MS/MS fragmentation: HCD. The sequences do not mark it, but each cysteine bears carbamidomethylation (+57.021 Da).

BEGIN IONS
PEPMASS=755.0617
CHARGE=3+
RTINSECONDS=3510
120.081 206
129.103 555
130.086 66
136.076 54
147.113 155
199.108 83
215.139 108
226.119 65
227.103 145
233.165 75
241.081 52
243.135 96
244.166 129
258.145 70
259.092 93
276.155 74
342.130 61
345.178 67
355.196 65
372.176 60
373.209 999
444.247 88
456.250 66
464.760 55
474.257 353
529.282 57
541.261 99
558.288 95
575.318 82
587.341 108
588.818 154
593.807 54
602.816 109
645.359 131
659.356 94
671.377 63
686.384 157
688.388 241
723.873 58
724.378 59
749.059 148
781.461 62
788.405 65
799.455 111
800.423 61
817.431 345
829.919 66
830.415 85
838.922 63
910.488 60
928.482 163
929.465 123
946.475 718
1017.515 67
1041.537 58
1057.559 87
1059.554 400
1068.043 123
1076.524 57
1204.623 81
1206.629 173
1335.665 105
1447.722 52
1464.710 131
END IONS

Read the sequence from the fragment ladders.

Precursor (3+) at m/z 755.0617: neutral mass 2262.163 Da.

y series (read from the C-terminus; start 19.018, water plus a proton):
y1 147.113: +128.095 = K
y2 276.155: +129.042 = E
y3 373.209: +97.054 = P
y4 474.257: +101.048 = T
y5 587.341: +113.084 = L/I
y6 688.388: +101.047 = T
y7 817.431: +129.043 = E
y8 946.475: +129.044 = E
y9 1059.554: +113.079 = L/I
y10 1206.629: +147.075 = F
y11 1335.665: +129.036 = E
y12 1464.710: +129.045 = E
Interval from the last y ion to the full peptide (MH+): 798.46 = a gap, left open

b ions in order from the N-terminus, measured from a proton (1.007):
b? 345.178: +344.171 = a gap, left open
b? 444.247: +99.069 = V
b? 558.288: +114.041 = N
b? 686.384: +128.096 = K
b? 1057.559: +371.175 = a gap, left open
b? 1204.623: +147.064 = F

Given the precursor mass, the b ion at 686.384 and the y ion at 1464.710 break bonds that are 113.08 apart: L/I

Result: <344.171>VNKLEEFLEETLTPEK, incomplete where a mass is shown. Read L as L or I.

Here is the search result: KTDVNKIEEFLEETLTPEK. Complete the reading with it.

344.171 = KTD (calculated 344.170)
The peptide's calculated mass is 2262.163 Da.

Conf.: near certain, 99%
Fragment annotation:
Imm-F	120.081
y1-H2O	129.103
y1-NH3	130.086
y1	147.113
int TP	199.108
int TL	215.139
int PE	227.103
int EE-H2O	241.081
int IE	243.135
y2-H2O	258.145
int EE	259.092
y2	276.155
b3	345.178
y3-H2O	355.196
int IEE	372.176
y3	373.209
b4	444.247
y4-H2O	456.250
b8^2	464.760
y4	474.257
b9^2	529.282
b5-NH3	541.261
b5	558.288
y5	587.341
b10-H2O^2	593.807
b10^2	602.816
b11^2	659.356
b6	686.384
y6	688.388
b12^2	723.873
b12^2 13C	724.378
precursor-H2O^3	749.059
b7-H2O	781.461
b13^2	788.405
y7	817.431
b14-H2O^2	829.919
b14-NH3^2	830.415
b14^2	838.922
y8	946.475
y17^2	1017.515
b9	1057.559
y9	1059.554
y18^2	1068.043
b10	1204.623
y10	1206.629
y11	1335.665
y12	1464.710